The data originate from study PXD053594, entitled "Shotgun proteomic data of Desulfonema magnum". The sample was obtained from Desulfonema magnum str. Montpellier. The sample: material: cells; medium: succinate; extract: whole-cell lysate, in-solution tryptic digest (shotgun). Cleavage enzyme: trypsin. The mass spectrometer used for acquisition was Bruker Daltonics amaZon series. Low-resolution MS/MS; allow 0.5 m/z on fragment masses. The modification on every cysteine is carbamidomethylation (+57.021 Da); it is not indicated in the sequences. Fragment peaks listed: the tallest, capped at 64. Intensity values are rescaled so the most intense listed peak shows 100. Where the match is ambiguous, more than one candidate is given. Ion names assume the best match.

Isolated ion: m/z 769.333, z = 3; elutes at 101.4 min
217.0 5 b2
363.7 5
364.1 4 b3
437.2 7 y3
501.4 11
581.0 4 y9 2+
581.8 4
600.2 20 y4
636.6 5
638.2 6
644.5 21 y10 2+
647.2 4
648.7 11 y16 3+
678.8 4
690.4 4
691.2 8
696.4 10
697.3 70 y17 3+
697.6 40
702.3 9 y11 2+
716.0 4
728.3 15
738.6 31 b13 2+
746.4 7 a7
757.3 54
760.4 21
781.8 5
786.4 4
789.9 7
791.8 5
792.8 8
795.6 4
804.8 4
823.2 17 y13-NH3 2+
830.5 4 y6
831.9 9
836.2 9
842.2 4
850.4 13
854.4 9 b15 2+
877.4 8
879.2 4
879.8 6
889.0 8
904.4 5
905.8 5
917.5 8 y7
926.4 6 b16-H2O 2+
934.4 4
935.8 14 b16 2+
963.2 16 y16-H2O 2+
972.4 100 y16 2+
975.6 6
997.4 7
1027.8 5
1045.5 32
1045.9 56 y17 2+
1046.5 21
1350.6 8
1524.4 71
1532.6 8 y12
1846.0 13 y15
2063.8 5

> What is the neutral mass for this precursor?
Applying (m/z − 1.00728) × 3 yields 2304.977 Da.

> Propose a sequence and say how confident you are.
SEFPALEEDQKDSTEYFDR
Confidence in the match: very high, 99%

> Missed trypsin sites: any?
1 (after K11).

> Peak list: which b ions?
b2, b3, b13, b15 and b16.